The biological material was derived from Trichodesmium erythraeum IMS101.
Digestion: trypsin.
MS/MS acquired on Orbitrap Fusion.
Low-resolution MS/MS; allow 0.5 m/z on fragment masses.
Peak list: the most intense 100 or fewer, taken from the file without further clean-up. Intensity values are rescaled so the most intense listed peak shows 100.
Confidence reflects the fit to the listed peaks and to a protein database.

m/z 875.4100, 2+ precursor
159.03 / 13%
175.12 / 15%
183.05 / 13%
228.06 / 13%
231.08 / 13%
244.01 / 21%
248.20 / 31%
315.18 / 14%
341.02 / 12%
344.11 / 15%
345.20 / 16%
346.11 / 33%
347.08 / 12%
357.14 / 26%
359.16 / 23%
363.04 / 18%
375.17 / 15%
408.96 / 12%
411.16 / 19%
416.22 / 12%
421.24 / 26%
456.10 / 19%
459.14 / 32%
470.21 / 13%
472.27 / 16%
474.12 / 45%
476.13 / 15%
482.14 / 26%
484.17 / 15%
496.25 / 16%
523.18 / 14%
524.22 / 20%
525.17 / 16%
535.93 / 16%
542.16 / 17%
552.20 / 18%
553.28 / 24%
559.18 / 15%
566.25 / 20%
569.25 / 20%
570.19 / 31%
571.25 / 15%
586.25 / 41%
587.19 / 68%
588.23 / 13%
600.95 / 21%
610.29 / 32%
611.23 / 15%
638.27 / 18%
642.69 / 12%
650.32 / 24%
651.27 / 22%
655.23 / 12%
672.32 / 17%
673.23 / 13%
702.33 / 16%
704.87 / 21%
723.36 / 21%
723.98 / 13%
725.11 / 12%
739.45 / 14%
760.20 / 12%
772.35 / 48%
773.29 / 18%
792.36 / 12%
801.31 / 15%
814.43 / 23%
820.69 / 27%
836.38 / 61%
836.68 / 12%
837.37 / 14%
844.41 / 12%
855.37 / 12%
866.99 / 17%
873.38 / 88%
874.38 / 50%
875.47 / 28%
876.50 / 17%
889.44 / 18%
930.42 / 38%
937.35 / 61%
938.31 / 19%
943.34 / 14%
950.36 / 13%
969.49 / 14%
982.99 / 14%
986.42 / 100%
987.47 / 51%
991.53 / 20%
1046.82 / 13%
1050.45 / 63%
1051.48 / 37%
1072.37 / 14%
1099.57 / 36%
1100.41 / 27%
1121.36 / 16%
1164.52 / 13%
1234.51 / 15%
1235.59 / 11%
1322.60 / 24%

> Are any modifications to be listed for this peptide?
Yes, as follows: oxidation on M12.

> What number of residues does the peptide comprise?
14 residues long.

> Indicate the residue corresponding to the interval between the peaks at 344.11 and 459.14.
A difference of 115.03 is observed; it matches aspartate (D), residue mass 115.03.

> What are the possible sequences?
IDDDQIITWNDM(+15.99)VR
Estimated confidence: high
Also possible: nothing close

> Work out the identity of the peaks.
W immonium = 159.03, y1 = 175.12, b3 = 344.11, y3 = 421.24, b4 = 459.14, a5 = 559.18, b5-H2O = 569.25, b5-NH3 = 570.19, b5-NH3 M+1 = 571.25, b5 = 587.19, b5 M+1 = 588.23, y5 = 650.32, a6 = 672.32, y6 = 836.38, y7 = 937.35, y7 M+1 = 938.31, y8 = 1050.45, y8 M+1 = 1051.48